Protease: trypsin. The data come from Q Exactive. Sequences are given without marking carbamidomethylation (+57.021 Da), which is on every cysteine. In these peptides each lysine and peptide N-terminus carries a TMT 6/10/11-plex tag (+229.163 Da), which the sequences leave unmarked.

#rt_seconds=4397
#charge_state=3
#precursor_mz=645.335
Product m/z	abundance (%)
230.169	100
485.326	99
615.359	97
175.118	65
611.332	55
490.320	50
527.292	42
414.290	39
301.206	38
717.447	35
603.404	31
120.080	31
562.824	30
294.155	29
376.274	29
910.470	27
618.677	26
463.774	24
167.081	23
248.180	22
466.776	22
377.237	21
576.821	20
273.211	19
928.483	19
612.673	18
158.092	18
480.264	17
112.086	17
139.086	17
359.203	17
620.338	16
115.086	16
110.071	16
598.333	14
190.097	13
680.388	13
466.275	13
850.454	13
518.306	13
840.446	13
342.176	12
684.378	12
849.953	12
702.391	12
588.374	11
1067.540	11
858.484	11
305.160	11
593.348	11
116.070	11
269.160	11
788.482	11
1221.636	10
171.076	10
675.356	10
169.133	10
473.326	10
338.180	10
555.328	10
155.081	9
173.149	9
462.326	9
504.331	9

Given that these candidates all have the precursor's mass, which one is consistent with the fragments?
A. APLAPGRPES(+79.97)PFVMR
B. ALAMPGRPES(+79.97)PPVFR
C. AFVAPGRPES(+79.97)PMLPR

ALAMPGRPES(+79.97)PPVFR, listed as B.

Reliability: confident
Labelled peaks:
intact tag 230.169
b3 485.326
y5 615.359
y1 175.118
b10-H3PO4++ 611.332
b2 414.290
b1 301.206
immonium F 120.080
y8-H3PO4 910.470
b7++ 463.774
b9++ 576.821
a1 273.211
prec-H3PO4+++ 612.673
y1-NH3 158.092
immonium R-NH3 112.086
y5-NH3 598.333
y4 518.306
y6-H3PO4 684.378
y2-NH3 305.160
PG internal 155.081